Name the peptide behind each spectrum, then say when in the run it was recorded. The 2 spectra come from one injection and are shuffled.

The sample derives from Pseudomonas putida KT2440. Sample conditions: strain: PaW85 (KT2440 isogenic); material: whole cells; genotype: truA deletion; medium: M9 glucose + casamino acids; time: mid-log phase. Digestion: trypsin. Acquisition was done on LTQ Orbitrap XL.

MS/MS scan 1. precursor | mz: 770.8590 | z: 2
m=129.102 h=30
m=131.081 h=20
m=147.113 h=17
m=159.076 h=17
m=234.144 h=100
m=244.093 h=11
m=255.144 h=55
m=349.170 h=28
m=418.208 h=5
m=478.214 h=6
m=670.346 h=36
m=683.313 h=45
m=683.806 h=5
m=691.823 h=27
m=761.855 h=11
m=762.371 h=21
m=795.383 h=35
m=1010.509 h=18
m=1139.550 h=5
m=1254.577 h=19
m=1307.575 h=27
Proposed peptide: SAQDESKGFIEDSK
Certainty: 90%
Alternatives: SAQDESKGFLEDSK (5%)
The sequence fits with Ile and with Leu.
Interpreted peaks (first sequence): y1-H2O 129.102 | a2 131.081 | y1 147.113 | b2 159.076 | y2 234.144 | int QD 244.093 | y3 349.170 | y4 478.214 | y12-NH3++ 683.313 | y12++ 691.823 | precursor-H2O++ 761.855 | y7 795.383 | y9 1010.509 | y10 1139.550 | y11 1254.577 | b12 1307.575
tR = 65.1 min

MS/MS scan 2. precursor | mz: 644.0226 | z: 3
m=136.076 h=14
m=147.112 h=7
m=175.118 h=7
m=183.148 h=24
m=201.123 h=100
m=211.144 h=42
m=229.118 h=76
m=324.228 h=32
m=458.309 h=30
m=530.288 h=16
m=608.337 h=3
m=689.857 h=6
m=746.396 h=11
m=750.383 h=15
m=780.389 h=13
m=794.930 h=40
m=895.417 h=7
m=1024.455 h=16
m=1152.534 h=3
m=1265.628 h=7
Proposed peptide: DLLPLILKEN(deam)GDSFNIK
Certainty: 98%
Interpreted peaks: y1 147.112 | int LP-CO 183.148 | a2 201.123 | int LP 211.144 | b2 229.118 | int LLP 324.228 | y14+++ 530.288 | y5 608.337 | y12++ 689.857 | y13++ 746.396 | y7 780.389 | y14++ 794.930 | y8 895.417 | y9 1024.455 | y10 1152.534 | y11 1265.628
tR = 215.3 min